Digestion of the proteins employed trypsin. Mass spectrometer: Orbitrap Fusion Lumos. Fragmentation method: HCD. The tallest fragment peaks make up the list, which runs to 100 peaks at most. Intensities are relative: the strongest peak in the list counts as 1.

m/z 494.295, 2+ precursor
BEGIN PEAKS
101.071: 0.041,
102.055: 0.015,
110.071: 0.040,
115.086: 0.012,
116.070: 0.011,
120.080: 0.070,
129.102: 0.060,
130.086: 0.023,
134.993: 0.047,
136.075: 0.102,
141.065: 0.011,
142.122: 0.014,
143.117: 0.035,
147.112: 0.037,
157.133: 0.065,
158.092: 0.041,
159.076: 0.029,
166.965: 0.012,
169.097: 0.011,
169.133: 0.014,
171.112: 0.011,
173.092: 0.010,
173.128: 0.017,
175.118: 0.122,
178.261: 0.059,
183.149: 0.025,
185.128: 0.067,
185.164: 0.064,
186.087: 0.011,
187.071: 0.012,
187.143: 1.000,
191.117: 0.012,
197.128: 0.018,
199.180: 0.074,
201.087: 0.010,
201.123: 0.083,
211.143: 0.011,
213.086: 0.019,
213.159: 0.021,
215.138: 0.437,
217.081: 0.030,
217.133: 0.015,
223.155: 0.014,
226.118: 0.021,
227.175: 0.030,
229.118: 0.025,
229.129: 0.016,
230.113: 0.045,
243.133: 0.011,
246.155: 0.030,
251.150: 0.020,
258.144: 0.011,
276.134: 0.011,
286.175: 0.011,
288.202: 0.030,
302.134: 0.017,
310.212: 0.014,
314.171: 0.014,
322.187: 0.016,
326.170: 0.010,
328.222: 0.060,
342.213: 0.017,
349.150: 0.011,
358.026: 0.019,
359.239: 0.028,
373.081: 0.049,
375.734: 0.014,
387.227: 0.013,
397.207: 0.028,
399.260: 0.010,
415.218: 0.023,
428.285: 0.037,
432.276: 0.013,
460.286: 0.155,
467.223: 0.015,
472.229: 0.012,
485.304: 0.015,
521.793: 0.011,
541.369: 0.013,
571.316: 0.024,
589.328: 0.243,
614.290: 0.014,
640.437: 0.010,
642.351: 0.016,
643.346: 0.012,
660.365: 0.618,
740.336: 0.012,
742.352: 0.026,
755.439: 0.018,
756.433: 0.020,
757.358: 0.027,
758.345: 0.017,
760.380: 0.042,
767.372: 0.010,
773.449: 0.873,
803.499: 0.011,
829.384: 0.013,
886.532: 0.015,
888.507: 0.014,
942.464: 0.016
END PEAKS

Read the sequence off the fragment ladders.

Taking the precursor at m/z 494.295 with its charge of 2+, we get a neutral mass of 986.575 Da.

Beginning at water plus a proton (19.018), read the y ions from the C-terminus:
y1 175.118: +156.100 = R
y2 246.155: +71.037 = A
y3 359.239: +113.084 = L/I
y4 460.286: +101.047 = T
y5 589.328: +129.042 = E
y6 660.365: +71.037 = A
y7 773.449: +113.084 = L/I
y8 886.532: +113.083 = L/I
Beyond the last y ion, up to the whole peptide (MH+): 101.05 = T

b ladder, starting at 1.007 for a proton, read from the N-terminus:
b2 215.138: +214.131 = a gap (could be L/I + T, in either order)
b3 328.222: +113.084 = L/I
b4 399.260: +71.038 = A

Match: TLLAETLAR, calculated mass 986.576 Da. The steps do not tell L from I, so the letters chosen there are not shown by the ladders.

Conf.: almost certain
Annotated peaks: 102.055 = immonium E, 157.133 = int LA-28, 158.092 = y1-17, 173.092 = int AE-28, 175.118 = y1, 185.128 = int LA, 187.143 = a2, 197.128 = b2-18, 199.180 = int LL-28, 201.087 = int AE, 215.138 = b2, 227.175 = int LL, 229.129 = y2-17, 246.155 = y2, 286.175 = int TLA, 302.134 = int AET, 310.212 = b3-18, 314.171 = int LAE, 328.222 = b3, 342.213 = y3-17, 359.239 = y3, 387.227 = y7(2+), 399.260 = b4, 415.218 = int LAET, 460.286 = y4, 571.316 = y5-18, 589.328 = y5, 642.351 = y6-18, 660.365 = y6, 755.439 = y7-18, 773.449 = y7, 886.532 = y8